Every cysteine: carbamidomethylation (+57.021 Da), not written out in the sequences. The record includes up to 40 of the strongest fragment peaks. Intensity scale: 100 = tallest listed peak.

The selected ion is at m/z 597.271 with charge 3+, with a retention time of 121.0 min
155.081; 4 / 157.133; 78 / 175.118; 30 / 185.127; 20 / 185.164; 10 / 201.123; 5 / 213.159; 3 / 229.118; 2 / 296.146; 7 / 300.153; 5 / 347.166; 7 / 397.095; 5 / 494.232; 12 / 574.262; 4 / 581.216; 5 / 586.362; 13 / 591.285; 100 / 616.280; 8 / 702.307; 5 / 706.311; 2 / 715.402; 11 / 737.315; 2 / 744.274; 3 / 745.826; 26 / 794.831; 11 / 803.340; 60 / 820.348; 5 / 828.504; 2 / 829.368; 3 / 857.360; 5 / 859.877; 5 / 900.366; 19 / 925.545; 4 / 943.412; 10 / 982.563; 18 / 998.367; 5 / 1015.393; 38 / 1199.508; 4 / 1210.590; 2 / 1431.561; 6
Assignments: 175.118 y1; 347.166 y3; 494.232 y4; 591.285 y5; 296.146 y5(2+); 706.311 y6; 820.348 y7; 702.307 y12(2+); 745.826 y13(2+); 803.340 y14(2+); 859.877 y15(2+); 185.127 b2; 300.153 b3; 581.216 b6; 744.274 b7; 857.360 b8; 1199.508 b11; 574.262 y5-NH3; 737.315 y13-NH3(2+); 794.831 y14-NH3(2+); 157.133 a2; 829.368 a8; 201.123 internal-LD-CO; 229.118 internal-LD; 397.095 internal-DSGD(+21.98)
Leading candidate: ALDSGDYLLNDPFGDR plus a sodium ion in place of a proton (+21.982 Da), site not determined (90%)
Observed mass: 1788.791 Da

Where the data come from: The peptides result from digestion with trypsin. The experiment used Q Exactive as its mass spectrometer.